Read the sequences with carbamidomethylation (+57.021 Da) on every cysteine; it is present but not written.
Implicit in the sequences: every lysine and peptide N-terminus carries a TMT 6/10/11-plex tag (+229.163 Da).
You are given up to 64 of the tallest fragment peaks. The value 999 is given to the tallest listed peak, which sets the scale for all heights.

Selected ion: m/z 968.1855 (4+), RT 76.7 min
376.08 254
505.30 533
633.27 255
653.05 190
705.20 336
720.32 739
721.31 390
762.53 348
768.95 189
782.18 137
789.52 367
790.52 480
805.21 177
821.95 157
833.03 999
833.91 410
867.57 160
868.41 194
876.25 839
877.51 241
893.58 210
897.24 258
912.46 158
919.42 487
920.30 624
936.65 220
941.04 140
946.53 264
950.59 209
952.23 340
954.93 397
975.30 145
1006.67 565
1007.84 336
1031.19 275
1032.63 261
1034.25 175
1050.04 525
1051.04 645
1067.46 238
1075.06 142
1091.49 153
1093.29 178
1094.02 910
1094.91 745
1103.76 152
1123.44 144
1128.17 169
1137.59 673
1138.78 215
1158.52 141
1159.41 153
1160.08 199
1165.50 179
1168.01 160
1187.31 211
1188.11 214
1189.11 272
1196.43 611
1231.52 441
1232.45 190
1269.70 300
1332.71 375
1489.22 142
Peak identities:
y1 +K: 376.08
y2 +E: 505.30
y3 +Q: 633.27
y4 +E: 762.53
y5 +M: 893.58
y15++: 919.42
y17++ +SS: 1006.67
y18++ +S: 1050.04
y19++ +S: 1093.29
y22++ +STS: 1231.52
b6: 720.32
b23++: 1103.76
y6-H2O: 946.53
y20-H2O++: 1128.17
b22-H2O++: 1051.04
b25-H2O++: 1158.52
b6 13C: 721.31
Best match: TSGSGTPSGSSADSSTSSSSSSSGAFSSSYAMEQEK as its M+1 isotope
Estimated probability: 85%
Modifications: only the fixed ones | Elemental formula: C149[13C]8H248N40[15N]2O69S | Theoretical neutral mass: 3867.7118 Da | Explained intensity: 30% | Cleavages seen: 12 of 35 | Protein match: Ubiquitin carboxyl-terminal hydrolase 24 (Usp24, B1AY13) | Position in protein: 1031-1066 | Taxon: Mus musculus | Observed mass: 3868.713 Da (M+1 peak)

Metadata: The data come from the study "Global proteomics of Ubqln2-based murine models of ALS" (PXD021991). Organisms in this study: Homo sapiens and Mus musculus. Experimental condition: material: hippocampus; tmt channels: Ubqln2 knockout and wild type littermates mixed; method: TMT10-plex SPS-MS3, Orbitrap Fusion; fraction: 9. Proteins were subjected to digestion with trypsin. The fragmentation method was CID. Expect fragment mass errors of up to 0.5 m/z.